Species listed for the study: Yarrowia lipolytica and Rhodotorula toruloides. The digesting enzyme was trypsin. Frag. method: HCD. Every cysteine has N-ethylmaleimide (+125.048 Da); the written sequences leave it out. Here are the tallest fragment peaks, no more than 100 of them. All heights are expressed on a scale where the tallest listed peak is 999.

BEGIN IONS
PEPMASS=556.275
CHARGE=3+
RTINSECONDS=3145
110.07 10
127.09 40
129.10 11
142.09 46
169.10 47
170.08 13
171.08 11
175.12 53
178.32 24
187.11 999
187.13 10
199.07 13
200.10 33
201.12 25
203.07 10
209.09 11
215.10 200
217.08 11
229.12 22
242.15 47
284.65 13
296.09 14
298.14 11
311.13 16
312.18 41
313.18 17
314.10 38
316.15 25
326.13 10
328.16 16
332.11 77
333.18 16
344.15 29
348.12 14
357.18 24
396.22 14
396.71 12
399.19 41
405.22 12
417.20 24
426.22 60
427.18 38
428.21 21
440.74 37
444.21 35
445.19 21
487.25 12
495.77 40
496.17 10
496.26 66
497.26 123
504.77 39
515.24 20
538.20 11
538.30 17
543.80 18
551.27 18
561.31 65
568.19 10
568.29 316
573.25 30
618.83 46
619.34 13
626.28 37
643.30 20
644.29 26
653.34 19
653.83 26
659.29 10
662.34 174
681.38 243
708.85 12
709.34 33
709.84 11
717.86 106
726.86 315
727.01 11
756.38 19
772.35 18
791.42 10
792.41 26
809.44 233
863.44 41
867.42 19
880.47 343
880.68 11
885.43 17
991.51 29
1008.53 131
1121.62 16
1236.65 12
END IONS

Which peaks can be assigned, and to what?
175.12  y1 +R
312.18  y2 +H
426.22  y3 +N
497.26  y4 +A
568.29  y5 +A
284.65  y5²⁺
681.38  y6 +I
809.44  y7 +Q
405.22  y7²⁺
880.47  y8 +A
440.74  y8²⁺
1008.53  y9 +Q
504.77  y9²⁺
1121.62  y10 +L
561.31  y10²⁺
1236.65  y11 +D
618.83  y11²⁺
662.34  y12²⁺ +S
726.86  y13²⁺ +E
215.10  b2 +DV
344.15  b3 +E
659.29  b6 +SDL
551.27  y5-NH3
792.41  y7-NH3
396.71  y7-NH3²⁺
863.44  y8-NH3
991.51  y9-NH3
496.26  y9-NH3²⁺
653.34  y12-H2O²⁺
653.83  y12-NH3²⁺
717.86  y13-H2O²⁺
326.13  b3-H2O
187.11  a2
316.15  a3
199.07  int(ES-H2O)
200.10  int(QA)
201.12  int(VE-CO)
203.07  int(SD)
217.08  int(ES)
229.12  int(VE)
242.15  int(LQ)
313.18  int(LQA)
314.10  int(ESD-H2O)
328.16  int(QAQ)
332.11  int(ESD)
357.18  int(DLQ)
428.21  int(DLQA)
444.21  int(SDLQ)
445.19  int(ESDL)
110.07  immonium H

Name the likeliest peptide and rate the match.
DVESDLQAQIAANHR - high